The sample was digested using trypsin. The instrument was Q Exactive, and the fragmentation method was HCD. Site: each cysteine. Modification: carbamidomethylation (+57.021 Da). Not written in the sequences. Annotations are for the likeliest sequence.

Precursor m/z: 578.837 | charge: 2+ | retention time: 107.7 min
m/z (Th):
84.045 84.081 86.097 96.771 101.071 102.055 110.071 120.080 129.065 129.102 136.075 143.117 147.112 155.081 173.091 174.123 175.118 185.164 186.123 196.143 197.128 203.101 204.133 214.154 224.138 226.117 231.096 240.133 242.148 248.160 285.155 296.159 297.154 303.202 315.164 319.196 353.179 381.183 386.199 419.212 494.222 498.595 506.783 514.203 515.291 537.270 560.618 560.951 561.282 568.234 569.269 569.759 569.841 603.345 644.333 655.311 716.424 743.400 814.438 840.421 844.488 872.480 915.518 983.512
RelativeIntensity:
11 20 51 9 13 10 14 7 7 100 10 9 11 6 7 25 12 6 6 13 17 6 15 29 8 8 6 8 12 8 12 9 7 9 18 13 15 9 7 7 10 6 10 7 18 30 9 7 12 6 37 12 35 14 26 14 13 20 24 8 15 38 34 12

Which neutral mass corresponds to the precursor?
1155.659 Da, i.e. (m/z − 1.00728) × 2.

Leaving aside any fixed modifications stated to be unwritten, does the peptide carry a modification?
No, nothing to report.

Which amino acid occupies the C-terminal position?
Lysine (K).

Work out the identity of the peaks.
- 147.11: y1 +K
- 248.16: y2 +T
- 319.20: y3 +A
- 603.35: y6 +NGL
- 716.42: y7 +I
- 844.49: y9 +GA
- 915.52: y10 +A
- 242.15: b2 +QI
- 129.10: y1-H2O
- 224.14: b2-H2O
- 296.16: b3-NH3
- 353.18: b4-NH3
- 101.07: a1
- 214.15: a2
- 569.84: precursor-H2O++
- 285.16: internal-ING
- 84.05: immonium Q-NH3
- 84.08: immonium K-NH3
- 86.10: immonium L/I

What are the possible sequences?
QIAGAINGLATK (99%)

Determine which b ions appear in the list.
b2.

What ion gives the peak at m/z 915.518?
m/z 915.518, ion y10, the last 10 residues (AGAINGLATK), charge 1+.

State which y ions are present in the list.
y1, y2, y3, y6, y7, y9 and y10.